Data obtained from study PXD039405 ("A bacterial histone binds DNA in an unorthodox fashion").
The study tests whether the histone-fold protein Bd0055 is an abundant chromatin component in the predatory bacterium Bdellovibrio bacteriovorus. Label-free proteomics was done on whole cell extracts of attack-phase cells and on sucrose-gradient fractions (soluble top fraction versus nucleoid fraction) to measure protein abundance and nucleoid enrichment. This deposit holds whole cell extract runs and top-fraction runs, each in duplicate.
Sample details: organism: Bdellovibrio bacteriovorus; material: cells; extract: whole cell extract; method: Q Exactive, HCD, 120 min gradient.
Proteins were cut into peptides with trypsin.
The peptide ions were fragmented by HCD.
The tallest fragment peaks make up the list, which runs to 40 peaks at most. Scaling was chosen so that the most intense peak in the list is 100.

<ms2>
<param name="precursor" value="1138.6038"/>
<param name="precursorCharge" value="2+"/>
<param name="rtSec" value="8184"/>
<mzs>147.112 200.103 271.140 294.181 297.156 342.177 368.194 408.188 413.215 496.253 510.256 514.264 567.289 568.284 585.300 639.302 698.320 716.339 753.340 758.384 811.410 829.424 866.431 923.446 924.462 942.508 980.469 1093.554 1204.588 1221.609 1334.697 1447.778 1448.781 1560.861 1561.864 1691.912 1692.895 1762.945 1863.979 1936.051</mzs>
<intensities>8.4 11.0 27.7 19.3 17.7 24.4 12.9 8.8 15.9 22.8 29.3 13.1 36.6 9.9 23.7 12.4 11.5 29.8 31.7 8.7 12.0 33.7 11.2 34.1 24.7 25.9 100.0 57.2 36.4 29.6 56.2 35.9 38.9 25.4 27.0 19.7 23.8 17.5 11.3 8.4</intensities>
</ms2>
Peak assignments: [(980.469, "y9"), (1093.554, "y10"), (1334.697, "y12"), (1448.781, "y13 iso1"), (567.289, "b7-H2O"), (1204.588, "y11-NH3"), (1447.778, "y13"), (923.446, "y8"), (829.424, "b9"), (753.340, "y6"), (716.339, "b8"), (1221.609, "y11"), (510.256, "y4"), (271.140, "b3"), (1561.864, "y14 iso1"), (942.508, "b10"), (1560.861, "y14"), (342.177, "b4"), (585.300, "b7"), (496.253, "b6-H2O"), (1691.912, "y15"), (294.181, "y2"), (1762.945, "y16"), (413.215, "b5"), (514.264, "b6"), (639.302, "y5"), (811.410, "b9-H2O"), (1863.979, "y17"), (866.431, "y7"), (200.103, "int AQ"), (147.112, "y1")]
Candidate peptides:
#1 AAQAATAMLLLQLGGLNESEFK | 99%
Modified residues: none
Formula: C100H166N26O32S
Calculated monoisotopic mass: 2275.1882 Da
Error: +2.1 ppm
Intensity explained: 87%
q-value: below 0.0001
From protein: Asparaginase (B9G79_06840, A0A1Z3N788)
Location: 286-307
Neutral mass: 2275.193 Da